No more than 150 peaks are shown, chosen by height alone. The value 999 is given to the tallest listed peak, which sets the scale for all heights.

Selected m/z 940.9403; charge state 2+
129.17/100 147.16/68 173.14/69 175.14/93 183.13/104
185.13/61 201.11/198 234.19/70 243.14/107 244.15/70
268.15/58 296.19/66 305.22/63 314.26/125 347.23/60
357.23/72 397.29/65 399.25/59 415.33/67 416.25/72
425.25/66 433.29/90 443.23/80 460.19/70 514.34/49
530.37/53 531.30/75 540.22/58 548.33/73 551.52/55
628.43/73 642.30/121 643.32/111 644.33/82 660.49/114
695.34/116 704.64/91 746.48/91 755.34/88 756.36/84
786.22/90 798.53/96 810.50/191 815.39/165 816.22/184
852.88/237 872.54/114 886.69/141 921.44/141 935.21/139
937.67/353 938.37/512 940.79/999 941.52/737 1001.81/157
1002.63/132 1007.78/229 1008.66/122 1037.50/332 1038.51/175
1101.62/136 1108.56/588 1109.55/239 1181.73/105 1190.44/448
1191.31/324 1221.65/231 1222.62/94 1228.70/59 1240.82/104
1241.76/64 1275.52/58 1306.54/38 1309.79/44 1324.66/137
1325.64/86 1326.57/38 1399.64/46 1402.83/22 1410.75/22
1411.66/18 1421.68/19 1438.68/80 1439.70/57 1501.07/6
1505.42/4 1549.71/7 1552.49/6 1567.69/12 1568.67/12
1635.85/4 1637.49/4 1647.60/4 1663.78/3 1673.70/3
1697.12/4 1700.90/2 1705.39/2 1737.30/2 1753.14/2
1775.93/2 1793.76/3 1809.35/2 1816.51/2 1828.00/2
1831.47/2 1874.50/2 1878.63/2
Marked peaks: 147.16 -> y1 | 234.19 -> y2 | 305.22 -> y3 | 433.29 -> y4 | 548.33 -> y5 | 695.34 -> y6 | 810.50 -> y7 | 938.37 -> y8 | 1037.50 -> y9 | 1108.56 -> y10 | 1221.65 -> y11 | 1324.66 -> y12 | 1438.68 -> y13 | 201.11 -> b2 | 314.26 -> b3 | 443.23 -> b4 | 129.17 -> y1-H2O | 416.25 -> y4-NH3 | 530.37 -> y5-H2O | 531.30 -> y5-NH3 | 921.44 -> y8-NH3 | 1306.54 -> y12-H2O | 1421.68 -> y13-NH3 | 1549.71 -> y14-H2O | 183.13 -> b2-H2O | 296.19 -> b3-H2O | 425.25 -> b4-H2O | 540.22 -> b5-NH3 | 642.30 -> b6-H2O | 755.34 -> b7-H2O | 173.14 -> a2 | 1038.51 -> y9 13C | 1109.55 -> y10 13C | 1222.62 -> y11 13C | 1325.64 -> y12 13C | 1439.70 -> y13 13C
ID: EALENCIAVQDFDQASK
Confidence in the match: 99%
Modifications: none
Elemental formula: C79H125N21O30S
Monoisotopic mass: 1879.8622 Da
Precursor error: +2.0 ppm
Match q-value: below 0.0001
Source protein: Non-SMC condensin I complex, subunit G (Ncapg, E9PWG6)
Location: 502-518
Precursor neutral mass: 1879.866 Da
Residues the ladder does not order: E1-A2

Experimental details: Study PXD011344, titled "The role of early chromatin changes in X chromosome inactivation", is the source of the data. Organism of origin: Mus musculus. Sample details: strain: TX1072 female embryonic stem cell line or derived clone; material: embryonic stem cell nuclear extract; extract: anti-FLAG immunoprecipitation, on-bead digest. Proteins were digested with trypsin. Which instrument and fragmentation? Orbitrap Fusion and HCD. Fragment masses are of low resolution, good to about 0.5 m/z.